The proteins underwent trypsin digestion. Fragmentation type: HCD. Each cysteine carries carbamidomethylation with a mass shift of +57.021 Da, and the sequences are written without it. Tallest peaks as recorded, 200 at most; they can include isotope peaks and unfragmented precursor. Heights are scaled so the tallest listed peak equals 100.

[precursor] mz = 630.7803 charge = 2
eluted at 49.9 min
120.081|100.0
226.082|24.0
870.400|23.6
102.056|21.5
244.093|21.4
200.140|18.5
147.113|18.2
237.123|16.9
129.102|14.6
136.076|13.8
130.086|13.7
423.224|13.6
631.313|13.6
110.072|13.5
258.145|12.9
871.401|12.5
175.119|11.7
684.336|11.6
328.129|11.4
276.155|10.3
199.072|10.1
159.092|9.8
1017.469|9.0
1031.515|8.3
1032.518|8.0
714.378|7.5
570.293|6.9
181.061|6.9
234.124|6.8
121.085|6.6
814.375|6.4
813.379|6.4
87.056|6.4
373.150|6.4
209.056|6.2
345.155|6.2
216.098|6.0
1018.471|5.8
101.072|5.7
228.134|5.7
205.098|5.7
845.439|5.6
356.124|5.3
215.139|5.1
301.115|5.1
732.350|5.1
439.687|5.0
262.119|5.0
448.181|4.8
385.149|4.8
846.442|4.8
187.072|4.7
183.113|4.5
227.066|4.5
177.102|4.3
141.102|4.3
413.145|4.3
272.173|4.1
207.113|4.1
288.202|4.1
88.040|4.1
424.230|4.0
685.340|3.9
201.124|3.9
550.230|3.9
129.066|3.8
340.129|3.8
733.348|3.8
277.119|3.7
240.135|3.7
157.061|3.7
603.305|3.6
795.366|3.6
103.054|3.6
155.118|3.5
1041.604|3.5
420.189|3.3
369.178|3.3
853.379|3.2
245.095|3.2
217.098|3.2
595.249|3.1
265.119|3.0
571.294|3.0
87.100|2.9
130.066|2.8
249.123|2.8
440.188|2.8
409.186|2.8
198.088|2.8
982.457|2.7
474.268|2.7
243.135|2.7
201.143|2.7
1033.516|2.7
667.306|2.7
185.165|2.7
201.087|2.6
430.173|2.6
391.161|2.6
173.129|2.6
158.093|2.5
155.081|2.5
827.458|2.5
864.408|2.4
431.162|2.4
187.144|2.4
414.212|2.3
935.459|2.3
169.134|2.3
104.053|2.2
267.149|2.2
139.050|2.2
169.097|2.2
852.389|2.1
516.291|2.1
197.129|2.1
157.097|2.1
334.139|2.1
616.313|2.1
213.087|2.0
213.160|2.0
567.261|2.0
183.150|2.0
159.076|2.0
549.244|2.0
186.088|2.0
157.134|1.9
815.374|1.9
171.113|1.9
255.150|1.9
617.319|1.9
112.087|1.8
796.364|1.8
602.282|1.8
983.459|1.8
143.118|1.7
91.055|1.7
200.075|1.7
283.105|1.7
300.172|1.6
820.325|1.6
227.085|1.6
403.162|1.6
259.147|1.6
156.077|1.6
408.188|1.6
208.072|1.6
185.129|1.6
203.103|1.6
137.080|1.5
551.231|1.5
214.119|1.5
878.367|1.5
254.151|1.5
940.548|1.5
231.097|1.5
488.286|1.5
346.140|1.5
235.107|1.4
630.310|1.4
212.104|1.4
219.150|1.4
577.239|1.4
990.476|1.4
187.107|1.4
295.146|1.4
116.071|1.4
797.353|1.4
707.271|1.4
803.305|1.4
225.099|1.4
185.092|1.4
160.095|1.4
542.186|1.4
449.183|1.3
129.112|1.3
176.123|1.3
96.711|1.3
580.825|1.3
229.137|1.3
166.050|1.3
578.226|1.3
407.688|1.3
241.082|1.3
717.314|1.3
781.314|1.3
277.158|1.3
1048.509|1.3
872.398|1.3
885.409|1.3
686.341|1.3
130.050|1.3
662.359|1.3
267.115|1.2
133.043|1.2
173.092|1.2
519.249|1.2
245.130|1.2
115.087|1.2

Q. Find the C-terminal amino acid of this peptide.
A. K = lysine.

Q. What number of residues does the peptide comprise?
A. Residue count: 10.

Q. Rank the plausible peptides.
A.
- ENFGENFFEK: high, 99%

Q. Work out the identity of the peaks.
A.
- 147.113: y1
- 276.155: y2
- 423.224: y3
- 570.293: y4
- 684.336: y5
- 813.379: y6
- 870.400: y7
- 1017.469: y8
- 244.093: b2
- 391.161: b3
- 448.181: b4
- 129.102: y1-H2O
- 130.086: y1-NH3
- 258.145: y2-H2O
- 667.306: y5-NH3
- 795.366: y6-H2O
- 852.389: y7-H2O
- 853.379: y7-NH3
- 226.082: b2-H2O
- 227.066: b2-NH3
- 373.150: b3-H2O
- 430.173: b4-H2O
- 820.325: b7-H2O
- 102.056: a1
- 216.098: a2
- 420.189: a4
- 159.076: internal GE-CO
- 177.102: internal FG-CO
- 187.072: internal GE
- 205.098: internal FG
- 234.124: internal NF-CO
- 249.123: internal FE-CO
- 262.119: internal NF
- 267.149: internal FF-CO
- 277.119: internal FE
- 283.105: internal GEN-H2O
- 295.146: internal FF
- 301.115: internal GEN
- 334.139: internal FGE
- 409.186: internal NFF
- 87.056: imm(N)
- 120.081: imm(F)
- 121.085: imm(F) isotope
- 227.085: b2-H2O isotope
- 245.095: b2 isotope
- 259.147: y2-H2O isotope
- 277.158: y2 isotope
- 424.230: y3 isotope
- 449.183: b4 isotope
- 571.294: y4 isotope
- 685.340: y5 isotope
- 686.341: y5 2nd isotope
- 796.364: y6-H2O isotope
- 871.401: y7 isotope
- 872.398: y7 2nd isotope
- 1018.471: y8 isotope

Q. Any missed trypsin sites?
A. No, none.

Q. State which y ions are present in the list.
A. y1, y2, y3, y4, y5, y6, y7 and y8.

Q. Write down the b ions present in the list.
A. b2, b3 and b4.